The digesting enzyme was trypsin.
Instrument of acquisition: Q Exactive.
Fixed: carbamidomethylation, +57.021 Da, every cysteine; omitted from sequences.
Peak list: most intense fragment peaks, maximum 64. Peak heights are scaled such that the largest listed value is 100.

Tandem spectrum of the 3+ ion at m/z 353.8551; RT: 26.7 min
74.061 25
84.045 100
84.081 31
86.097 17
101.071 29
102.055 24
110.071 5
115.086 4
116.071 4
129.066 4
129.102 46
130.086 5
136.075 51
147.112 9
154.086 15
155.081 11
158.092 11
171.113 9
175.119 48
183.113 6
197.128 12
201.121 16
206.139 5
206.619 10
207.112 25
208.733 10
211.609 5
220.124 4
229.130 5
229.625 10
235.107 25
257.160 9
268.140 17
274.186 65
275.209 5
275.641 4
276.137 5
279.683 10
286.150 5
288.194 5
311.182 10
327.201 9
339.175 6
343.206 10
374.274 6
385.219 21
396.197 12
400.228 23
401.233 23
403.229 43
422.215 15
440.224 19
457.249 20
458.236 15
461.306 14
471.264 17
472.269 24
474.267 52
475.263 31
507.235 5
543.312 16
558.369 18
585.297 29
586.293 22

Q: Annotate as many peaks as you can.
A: y1 +R (175.119); y2 +V (274.186); y3 +E (403.229); y4 +A (474.267); b2 +ER (286.150); b4 +AT (458.236); b5 +Q (586.293); y1-NH3 (158.092); y2-NH3 (257.160); y3-H2O (385.219); y5-NH3 (585.297); b2-H2O (268.140); b3-H2O (339.175); b4-H2O (440.224); a1 (102.055); int(RATQ) (457.249); imm(T) (74.061); imm(E-H2O) (84.045); imm(Q) (101.071)

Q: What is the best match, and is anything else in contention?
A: ERATQAEVR - 99%

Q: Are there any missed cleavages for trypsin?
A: 1 found, after R2.

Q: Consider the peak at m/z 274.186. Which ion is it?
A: The ion y2 gives the peak at m/z 274.186; it corresponds to the last 2 residues (VR), charge 1+.

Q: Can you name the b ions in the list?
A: b2, b4 and b5.

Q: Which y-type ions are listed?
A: y1, y2, y3 and y4.